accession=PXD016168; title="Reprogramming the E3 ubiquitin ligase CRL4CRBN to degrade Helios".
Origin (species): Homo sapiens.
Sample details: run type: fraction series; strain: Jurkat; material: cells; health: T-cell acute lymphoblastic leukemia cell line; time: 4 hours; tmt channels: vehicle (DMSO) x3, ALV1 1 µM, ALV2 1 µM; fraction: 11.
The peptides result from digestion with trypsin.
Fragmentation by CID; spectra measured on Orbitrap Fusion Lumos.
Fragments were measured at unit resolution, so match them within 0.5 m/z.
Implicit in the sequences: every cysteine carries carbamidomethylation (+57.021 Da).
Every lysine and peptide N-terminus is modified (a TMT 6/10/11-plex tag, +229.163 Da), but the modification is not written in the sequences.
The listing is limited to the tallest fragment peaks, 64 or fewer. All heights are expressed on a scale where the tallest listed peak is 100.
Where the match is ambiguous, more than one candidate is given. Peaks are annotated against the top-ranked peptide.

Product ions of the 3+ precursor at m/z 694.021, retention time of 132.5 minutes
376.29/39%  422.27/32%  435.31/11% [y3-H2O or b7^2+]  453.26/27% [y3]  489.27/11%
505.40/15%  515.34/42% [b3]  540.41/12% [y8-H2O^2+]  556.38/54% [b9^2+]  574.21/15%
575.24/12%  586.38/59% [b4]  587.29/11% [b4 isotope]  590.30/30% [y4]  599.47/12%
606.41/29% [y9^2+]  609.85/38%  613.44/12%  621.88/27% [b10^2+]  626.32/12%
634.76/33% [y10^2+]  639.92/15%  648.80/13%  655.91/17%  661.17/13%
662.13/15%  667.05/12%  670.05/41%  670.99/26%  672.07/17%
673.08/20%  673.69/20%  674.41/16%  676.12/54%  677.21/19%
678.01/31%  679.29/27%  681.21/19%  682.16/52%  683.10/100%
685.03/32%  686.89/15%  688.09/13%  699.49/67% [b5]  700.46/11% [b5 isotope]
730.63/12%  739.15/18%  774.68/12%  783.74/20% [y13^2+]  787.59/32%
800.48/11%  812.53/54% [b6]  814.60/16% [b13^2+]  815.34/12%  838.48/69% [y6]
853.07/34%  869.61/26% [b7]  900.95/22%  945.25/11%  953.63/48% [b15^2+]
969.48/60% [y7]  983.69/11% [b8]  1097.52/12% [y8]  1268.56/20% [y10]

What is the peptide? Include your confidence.
VADAILGNQMFTHYDR (near certain)

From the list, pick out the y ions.
y3, y4, y6, y7, y8, y9, y10 and y13.

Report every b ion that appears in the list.
b3, b4, b5, b6, b7, b8, b9, b10, b13 and b15.

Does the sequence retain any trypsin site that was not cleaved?
Count: 0.

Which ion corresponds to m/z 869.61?
m/z 869.61 is identified as b7, representing the first 7 residues (VADAILG), charge 1+.